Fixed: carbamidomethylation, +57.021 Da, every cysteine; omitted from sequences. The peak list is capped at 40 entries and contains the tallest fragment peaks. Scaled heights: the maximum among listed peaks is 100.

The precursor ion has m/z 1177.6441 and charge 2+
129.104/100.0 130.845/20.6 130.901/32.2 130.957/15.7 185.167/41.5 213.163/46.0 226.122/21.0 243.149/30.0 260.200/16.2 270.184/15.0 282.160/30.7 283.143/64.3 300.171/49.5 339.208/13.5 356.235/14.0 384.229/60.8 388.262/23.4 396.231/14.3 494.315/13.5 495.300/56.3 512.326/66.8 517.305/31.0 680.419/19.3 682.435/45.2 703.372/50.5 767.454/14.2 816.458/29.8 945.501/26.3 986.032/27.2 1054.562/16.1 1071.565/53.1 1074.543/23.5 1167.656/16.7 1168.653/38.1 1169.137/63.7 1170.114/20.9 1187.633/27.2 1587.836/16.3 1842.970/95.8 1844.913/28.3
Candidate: VIGNKPASGTEILEELGEEQLK
Assignment confidence: very strong, 99%
Runners-up: nothing close
Modifications: none
Formula: C102H172N26O37
Calculated monoisotopic mass: 2353.2377 Da
Matched intensity: 75%
Bond coverage: 15 of 21
Protein: Phosphopentomutase (deoB, A0A1D2KBN2)
Taxon: Brochothrix thermosphacta
Peak assignments: 260.200 (y2 +LK); 388.262 (y3 +Q); 517.305 (y4 +E); 703.372 (y6 +GE); 816.458 (y7 +L); 945.501 (y8 +E); 1074.543 (y9 +E); 1187.633 (y10 +L); 1587.836 (y14); 1842.970 (y17 +PAS); 986.032 (y18^2 +K); 1071.565 (y20^2 +GN); 213.163 (b2 +VI); 270.184 (b3 +G); 384.229 (b4 +N); 512.326 (b5 +K); 680.419 (b7 +PA); 767.454 (b8 +S); 1054.562 (b11 +GTE); 1167.656 (b12 +I); 129.104 (y1-H2O); 494.315 (b5-H2O); 495.300 (b5-NH3); 185.167 (a2); 356.235 (a4); 1169.137 (p-NH3^2); 243.149 (internal NK); 300.171 (internal GNK)

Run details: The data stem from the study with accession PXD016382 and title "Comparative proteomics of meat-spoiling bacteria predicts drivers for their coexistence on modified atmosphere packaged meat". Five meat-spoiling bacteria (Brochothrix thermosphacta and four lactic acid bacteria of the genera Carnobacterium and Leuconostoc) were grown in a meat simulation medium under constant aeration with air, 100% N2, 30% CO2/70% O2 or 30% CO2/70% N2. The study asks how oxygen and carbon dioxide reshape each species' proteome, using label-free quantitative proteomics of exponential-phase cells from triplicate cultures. For digestion, trypsin was used. Instrument used: Q Exactive HF-X. Fragmentation used: HCD.